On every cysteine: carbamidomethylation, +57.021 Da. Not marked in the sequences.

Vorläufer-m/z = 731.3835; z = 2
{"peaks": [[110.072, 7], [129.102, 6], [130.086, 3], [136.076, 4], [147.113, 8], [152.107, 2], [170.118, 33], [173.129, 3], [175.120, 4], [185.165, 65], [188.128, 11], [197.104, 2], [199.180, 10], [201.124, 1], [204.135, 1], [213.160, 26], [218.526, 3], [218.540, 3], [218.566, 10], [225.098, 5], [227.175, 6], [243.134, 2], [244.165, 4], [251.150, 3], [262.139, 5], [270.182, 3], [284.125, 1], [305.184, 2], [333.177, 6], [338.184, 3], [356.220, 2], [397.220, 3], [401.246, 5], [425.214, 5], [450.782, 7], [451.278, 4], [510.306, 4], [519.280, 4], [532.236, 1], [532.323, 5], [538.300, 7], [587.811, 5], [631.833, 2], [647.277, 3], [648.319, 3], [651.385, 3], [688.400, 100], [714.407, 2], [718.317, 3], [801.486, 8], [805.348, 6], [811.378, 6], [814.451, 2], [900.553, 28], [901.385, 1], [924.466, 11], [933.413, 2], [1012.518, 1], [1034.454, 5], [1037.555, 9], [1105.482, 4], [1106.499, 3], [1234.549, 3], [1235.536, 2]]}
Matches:
  VTSHLLYESVADK (99%)
Modified residues: none
Chemical formula: C65H104N16O22
Theoretical neutral mass: 1460.7511 Da
Error: +0.9 ppm
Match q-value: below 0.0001
Protein: Ubiquinol-cytochrome c reductase complex assembly factor 1 (Uqcc1, Q9VRZ7)
Organism: Drosophila melanogaster
Residues the ladder does not order: V1-T2, S9-V10
Fragment assignments: 110.072 = immonium H; 129.102 = y1-H2O+; 130.086 = y1-NH3+; 136.076 = immonium Y; 147.113 = y1+; 173.129 = a2+; 201.124 = b2+; 262.139 = y2+; 333.177 = y3+; 397.220 = a4+; 425.214 = b4+; 510.306 = a5+; 519.280 = y5+; 538.300 = b5+; 587.811 = y10++; 648.319 = y6+; 651.385 = b6+; 811.378 = y7+; 814.451 = b7+; 924.466 = y8+; 1012.518 = b9-H2O+; 1037.555 = y9+
Looks chimeric with: LLEATQSADENNR, charge 2, m/z 730.85; its peaks: 175.120 = y1+; 227.175 = b2+; 356.220 = b3+; 647.277 = y5+; 718.317 = y6+; 805.348 = y7+; 1034.454 = y9+; 1105.482 = y10+

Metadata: This one is from Drosophila melanogaster. Sample details: material: flight muscle. The digest was prepared with trypsin. Fragmentation was carried out by HCD, with Q Exactive HF as the instrument.